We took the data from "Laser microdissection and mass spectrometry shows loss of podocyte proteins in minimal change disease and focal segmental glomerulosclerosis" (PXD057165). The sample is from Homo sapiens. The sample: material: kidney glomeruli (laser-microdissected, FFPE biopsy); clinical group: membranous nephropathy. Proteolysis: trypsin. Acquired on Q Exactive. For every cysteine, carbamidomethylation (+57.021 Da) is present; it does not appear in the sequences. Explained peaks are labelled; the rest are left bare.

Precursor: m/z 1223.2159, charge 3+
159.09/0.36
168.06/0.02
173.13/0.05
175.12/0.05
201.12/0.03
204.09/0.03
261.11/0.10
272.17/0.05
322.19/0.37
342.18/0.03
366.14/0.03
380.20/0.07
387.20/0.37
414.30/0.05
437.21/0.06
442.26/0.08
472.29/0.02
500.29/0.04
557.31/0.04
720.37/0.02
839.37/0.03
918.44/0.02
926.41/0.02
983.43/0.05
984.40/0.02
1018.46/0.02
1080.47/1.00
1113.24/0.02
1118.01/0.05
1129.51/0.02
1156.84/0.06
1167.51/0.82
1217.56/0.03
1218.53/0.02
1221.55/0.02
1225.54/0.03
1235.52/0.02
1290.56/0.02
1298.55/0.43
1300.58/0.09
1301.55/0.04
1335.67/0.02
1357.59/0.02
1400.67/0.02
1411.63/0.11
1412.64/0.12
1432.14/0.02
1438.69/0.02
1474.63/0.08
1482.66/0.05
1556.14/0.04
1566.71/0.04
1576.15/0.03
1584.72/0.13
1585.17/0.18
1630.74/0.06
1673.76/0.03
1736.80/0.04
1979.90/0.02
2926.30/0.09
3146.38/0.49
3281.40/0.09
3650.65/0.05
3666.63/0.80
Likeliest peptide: unknown
Observed mass: 3666.626 Da